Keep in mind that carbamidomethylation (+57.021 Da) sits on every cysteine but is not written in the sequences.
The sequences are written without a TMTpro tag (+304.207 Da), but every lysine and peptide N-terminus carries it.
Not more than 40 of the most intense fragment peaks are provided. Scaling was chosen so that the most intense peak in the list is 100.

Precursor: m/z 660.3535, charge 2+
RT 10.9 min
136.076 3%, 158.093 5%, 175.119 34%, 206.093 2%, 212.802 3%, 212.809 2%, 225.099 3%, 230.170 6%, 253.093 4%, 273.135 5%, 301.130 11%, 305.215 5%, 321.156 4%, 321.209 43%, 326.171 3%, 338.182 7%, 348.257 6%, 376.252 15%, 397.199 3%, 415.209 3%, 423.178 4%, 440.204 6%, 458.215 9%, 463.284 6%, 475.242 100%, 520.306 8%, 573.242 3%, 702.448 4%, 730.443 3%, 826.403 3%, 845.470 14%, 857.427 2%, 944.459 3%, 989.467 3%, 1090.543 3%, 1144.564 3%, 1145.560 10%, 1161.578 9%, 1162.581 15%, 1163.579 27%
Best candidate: ASGPIDHYR, 0.99
PTMs: only the fixed ones
Chemical formula: C52[13C]7H91N15[15N]2O17
Monoisotopic mass: 1318.6954 Da
Precursor mass error: -2.3 ppm
Cleavages seen: 7 of 8
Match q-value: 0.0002
Protein: Tenascin-R (Tnr, Q05546)
Protein's organism: Rattus norvegicus
Ion assignments:
136.076 3% (Imm-Y), 158.093 5% (y1-NH3), 175.119 34% (y1), 206.093 2% (n/a), 212.802 3% (n/a), 212.809 2% (n/a), 225.099 3% (DH-CO internal), 230.170 6% (n/a), 253.093 4% (DH internal), 273.135 5% (HY-CO internal), 301.130 11% (HY internal), 305.215 5% (tag ion), 321.156 4% (y2-NH3), 321.209 43% (n/a), 326.171 3% (PID internal), 338.182 7% (y2), 348.257 6% (a1), 376.252 15% (b1), 397.199 3% (n/a), 415.209 3% (n/a), 423.178 4% (n/a), 440.204 6% (n/a), 458.215 9% (y3-NH3), 463.284 6% (b2), 475.242 100% (y3), 520.306 8% (b3), 573.242 3% (y4-NH3), 702.448 4% (a5), 730.443 3% (b5), 826.403 3% (n/a), 845.470 14% (b6), 857.427 2% (y7), 944.459 3% (y8), 989.467 3% (n/a), 1090.543 3% (n/a), 1144.564 3% (n/a), 1145.560 10% (n/a), 1161.578 9% (n/a), 1162.581 15% (n/a), 1163.579 27% (n/a)

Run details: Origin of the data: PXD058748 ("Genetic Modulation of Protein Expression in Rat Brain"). Material from Rattus norvegicus was analysed. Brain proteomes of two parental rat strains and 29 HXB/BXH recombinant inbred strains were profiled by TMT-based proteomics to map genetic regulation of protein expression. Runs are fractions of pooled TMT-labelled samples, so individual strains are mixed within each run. Digested with trypsin. How were the spectra acquired? On Orbitrap Fusion, using HCD.